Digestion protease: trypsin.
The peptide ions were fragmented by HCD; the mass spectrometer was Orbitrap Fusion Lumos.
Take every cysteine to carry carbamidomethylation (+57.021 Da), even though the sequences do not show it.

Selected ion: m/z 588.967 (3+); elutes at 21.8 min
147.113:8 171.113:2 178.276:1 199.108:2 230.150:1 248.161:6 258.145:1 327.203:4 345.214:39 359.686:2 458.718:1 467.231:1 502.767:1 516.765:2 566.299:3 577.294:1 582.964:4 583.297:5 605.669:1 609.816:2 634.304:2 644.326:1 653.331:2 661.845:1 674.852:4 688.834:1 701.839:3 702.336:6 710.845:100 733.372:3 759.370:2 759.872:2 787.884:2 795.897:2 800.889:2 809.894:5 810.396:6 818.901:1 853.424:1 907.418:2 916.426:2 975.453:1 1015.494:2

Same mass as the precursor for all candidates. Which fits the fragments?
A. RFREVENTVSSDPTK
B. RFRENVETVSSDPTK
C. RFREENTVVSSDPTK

Answer: C
b and y ions matched: 12 for A, 12 for B and 14 for C.

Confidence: confident
Peak identities: y1 (147.11); int PT-CO (171.11); int PT (199.11); y2-H2O (230.15); y2 (248.16); y3-H2O (327.20); y3 (345.21); b5++ (359.69); b7-NH3++ (458.72); b7++ (467.23); b8++ (516.77); b9++ (566.30); precursor-H2O+++ (582.96); precursor-NH3+++ (583.30); b10++ (609.82); y6 (634.30); b11-H2O++ (644.33); b11++ (653.33); b12-H2O++ (701.84); b12-NH3++ (702.34); b12++ (710.85); y7 (733.37); b13++ (759.37); b13++ 13C (759.87); y14-H2O++ (795.90); b14-H2O++ (800.89); b14++ (809.89); b14++ 13C (810.40); b7-NH3 (916.43); b8-NH3 (1015.49)